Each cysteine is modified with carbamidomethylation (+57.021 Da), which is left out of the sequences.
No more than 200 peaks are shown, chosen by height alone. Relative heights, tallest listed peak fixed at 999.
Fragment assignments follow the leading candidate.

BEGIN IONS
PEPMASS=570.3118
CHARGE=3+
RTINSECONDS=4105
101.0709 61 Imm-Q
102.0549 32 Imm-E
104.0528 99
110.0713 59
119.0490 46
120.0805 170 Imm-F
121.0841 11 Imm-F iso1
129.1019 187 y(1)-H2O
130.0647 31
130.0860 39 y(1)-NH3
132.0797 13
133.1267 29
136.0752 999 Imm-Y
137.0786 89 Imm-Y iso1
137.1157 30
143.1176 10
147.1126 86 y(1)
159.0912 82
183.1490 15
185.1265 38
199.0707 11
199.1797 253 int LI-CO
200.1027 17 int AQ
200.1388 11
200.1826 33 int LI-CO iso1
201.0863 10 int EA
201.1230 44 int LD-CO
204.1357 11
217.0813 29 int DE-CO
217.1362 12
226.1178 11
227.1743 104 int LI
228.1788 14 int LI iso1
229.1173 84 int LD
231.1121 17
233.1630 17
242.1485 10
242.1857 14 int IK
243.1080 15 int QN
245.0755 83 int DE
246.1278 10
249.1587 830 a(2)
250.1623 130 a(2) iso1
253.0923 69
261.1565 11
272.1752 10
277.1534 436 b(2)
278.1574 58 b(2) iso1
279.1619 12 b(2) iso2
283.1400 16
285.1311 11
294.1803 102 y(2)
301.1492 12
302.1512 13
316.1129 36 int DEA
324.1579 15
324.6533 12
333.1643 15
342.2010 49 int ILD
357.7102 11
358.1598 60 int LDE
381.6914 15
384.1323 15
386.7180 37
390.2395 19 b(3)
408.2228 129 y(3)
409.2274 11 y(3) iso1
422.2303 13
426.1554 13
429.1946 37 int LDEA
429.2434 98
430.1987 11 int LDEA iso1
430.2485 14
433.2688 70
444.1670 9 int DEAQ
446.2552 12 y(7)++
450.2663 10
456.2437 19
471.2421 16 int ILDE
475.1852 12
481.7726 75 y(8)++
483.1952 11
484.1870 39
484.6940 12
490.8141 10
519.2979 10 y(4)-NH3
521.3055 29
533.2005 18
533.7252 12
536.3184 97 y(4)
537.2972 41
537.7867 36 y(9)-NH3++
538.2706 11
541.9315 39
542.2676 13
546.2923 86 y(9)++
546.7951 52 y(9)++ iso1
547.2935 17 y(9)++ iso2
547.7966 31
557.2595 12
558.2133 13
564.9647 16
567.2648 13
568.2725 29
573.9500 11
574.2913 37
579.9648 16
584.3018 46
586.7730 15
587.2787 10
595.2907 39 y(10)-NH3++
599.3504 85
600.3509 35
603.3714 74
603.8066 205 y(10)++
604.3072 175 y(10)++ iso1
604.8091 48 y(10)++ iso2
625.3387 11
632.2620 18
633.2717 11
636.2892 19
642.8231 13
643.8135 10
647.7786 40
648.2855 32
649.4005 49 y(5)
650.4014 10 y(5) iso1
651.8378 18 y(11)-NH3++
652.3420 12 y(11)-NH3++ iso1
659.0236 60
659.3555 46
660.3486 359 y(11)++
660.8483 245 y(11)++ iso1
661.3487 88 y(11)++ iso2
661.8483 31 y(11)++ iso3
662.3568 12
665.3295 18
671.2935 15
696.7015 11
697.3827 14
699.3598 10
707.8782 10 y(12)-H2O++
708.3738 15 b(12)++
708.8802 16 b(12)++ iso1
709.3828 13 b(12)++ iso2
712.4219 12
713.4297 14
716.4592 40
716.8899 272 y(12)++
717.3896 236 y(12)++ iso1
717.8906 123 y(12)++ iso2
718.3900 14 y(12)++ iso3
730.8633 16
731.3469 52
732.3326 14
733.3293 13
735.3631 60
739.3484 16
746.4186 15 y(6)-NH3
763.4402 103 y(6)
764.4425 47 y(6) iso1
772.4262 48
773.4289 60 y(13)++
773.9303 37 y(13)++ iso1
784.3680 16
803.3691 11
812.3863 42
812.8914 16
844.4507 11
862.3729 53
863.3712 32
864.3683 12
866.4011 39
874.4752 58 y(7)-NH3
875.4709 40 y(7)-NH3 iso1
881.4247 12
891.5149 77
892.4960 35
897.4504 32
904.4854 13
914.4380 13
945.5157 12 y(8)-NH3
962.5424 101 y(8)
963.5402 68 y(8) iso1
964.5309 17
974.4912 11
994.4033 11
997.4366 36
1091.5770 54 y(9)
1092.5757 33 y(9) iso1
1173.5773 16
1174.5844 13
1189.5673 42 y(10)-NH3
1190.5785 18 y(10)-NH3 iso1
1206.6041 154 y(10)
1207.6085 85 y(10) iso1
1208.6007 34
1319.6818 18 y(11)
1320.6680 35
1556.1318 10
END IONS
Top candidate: YLILDEAQNIKNFK
Match probability: 0.99
Precursor error: -3.5 ppm
Share of listed intensity explained: 72%
Backbone bonds with an ion: 13 of 13
From protein: Helicase SRCAP (SRCAP, Q6ZRS2)
Residues: 742-755
Measured neutral mass: 1707.914 Da

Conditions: This one is from Homo sapiens. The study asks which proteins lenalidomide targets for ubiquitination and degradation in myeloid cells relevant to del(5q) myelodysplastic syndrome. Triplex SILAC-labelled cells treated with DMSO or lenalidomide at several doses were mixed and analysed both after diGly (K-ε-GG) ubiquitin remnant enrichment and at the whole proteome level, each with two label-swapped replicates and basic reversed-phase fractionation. Conditions of this sample: extract: whole proteome; method: triplex SILAC (light/medium/heavy), basic reversed-phase fractionation, Q Exactive; silac mix: light lenalidomide 1 uM, medium lenalidomide 10 uM, heavy DMSO; fraction: 13. The enzyme used for digestion was trypsin. Fragmentation mode: HCD.